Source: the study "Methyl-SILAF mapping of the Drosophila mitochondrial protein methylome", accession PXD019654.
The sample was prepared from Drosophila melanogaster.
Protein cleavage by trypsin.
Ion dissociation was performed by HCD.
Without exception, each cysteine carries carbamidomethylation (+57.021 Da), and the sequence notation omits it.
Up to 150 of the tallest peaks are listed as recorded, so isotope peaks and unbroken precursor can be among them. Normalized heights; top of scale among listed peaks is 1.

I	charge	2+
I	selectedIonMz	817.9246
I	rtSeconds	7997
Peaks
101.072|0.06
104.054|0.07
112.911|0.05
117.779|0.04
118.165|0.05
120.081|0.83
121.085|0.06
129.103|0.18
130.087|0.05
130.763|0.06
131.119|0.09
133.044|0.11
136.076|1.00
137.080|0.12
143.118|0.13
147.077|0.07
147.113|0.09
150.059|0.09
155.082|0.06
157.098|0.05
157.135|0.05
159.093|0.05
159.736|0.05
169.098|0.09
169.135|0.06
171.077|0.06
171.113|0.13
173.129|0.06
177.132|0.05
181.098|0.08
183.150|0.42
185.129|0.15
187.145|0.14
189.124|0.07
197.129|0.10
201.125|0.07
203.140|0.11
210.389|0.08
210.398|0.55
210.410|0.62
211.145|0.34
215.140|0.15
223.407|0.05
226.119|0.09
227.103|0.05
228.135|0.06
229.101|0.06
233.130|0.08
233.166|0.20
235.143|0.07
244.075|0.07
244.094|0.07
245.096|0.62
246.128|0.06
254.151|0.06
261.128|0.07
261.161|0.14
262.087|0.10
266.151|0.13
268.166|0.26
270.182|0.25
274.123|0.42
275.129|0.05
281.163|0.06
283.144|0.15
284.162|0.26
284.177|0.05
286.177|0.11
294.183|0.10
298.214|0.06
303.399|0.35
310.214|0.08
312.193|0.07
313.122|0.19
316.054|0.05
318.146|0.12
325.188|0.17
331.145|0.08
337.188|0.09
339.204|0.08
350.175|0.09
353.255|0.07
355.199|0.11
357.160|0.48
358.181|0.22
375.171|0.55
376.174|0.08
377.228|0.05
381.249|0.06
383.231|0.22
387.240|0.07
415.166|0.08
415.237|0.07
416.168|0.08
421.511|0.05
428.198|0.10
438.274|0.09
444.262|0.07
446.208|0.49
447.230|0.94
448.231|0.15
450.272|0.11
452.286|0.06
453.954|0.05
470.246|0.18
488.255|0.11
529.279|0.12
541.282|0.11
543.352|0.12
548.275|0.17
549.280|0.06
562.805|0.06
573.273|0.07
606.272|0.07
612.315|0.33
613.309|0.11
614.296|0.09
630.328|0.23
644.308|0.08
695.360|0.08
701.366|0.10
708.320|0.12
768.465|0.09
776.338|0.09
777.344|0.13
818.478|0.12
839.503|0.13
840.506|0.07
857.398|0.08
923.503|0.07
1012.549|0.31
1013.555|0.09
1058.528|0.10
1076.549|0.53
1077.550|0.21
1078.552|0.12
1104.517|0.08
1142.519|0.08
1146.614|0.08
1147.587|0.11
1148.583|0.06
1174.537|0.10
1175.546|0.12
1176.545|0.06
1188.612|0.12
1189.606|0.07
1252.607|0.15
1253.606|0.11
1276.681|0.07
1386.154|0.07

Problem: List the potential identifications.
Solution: ICTIAPGLFNTPM(ox)LA (99%)

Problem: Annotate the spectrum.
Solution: 203.140 -> y2 | 350.175 -> y3 | 447.230 -> y4 | 548.275 -> y5 | 1076.549 -> y10 | 1147.587 -> y11 | 274.123 -> b2 | 375.171 -> b3 | 488.255 -> b4 | 1188.612 -> b11 | 185.129 -> y2-H2O | 286.177 -> y3-CH4SO | 383.231 -> y4-CH4SO | 644.308 -> y6-H2O | 1012.549 -> y10-CH4SO | 1058.528 -> y10-H2O | 357.160 -> b3-H2O | 470.246 -> b4-H2O | 541.282 -> b5-H2O | 695.360 -> b7-H2O | 246.128 -> a2 | 226.119 -> int(APG) | 268.166 -> int(PGL) | 339.204 -> int(IAPG) | 358.181 -> int(PM(ox)L) | 415.237 -> int(PGLF) | 446.208 -> int(CTIA) | 529.279 -> int(PGLFN) | 630.328 -> int(PGLFNT) | 104.054 -> imm M | 120.081 -> imm F | 133.044 -> imm C(cam) | 121.085 -> imm F 13C | 275.129 -> b2 13C | 376.174 -> b3 13C | 448.231 -> y4 13C | 549.280 -> y5 13C | 1013.555 -> y10-CH4SO 13C | 1077.550 -> y10 13C | 1078.552 -> y10 13C2 | 1148.583 -> y11 13C | 1189.606 -> b11 13C

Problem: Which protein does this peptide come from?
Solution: 3-hydroxyacyl-CoA dehydrogenase type-2 (scu, O18404), residues 187 to 201.

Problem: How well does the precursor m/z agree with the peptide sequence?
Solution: Theoretical m/z = 817.9177, thus error = +8.5 ppm.